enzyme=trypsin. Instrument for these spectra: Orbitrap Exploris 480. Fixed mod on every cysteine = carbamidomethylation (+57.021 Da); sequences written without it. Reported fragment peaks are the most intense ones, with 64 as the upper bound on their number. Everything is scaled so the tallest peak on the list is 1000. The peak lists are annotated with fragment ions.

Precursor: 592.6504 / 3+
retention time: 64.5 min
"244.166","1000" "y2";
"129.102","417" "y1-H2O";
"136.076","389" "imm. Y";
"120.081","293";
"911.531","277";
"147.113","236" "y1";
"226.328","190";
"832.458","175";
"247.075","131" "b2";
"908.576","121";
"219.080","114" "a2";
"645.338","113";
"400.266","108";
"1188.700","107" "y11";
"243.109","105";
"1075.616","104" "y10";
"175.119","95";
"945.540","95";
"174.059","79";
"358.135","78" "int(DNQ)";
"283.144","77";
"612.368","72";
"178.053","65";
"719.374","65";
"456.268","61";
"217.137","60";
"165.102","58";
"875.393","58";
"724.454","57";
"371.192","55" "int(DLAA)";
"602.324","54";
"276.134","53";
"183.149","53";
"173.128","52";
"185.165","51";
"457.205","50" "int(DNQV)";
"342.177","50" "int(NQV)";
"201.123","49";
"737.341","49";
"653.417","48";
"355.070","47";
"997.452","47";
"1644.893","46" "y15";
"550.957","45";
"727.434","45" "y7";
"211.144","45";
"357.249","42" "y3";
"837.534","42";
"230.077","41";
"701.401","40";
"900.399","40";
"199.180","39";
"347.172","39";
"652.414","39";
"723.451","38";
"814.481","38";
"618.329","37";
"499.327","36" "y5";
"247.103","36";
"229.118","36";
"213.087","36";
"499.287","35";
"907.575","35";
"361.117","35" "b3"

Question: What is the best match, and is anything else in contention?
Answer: MDNQVLGYKDLAAIPK - 99%
Further peaks fit a co-eluting peptide: FQAIAPLAVPR/2 at m/z 591.85, with y1 175.119, b2 276.134, b3 347.172, y6 652.414, y7 723.451, y9 907.575, b9 911.531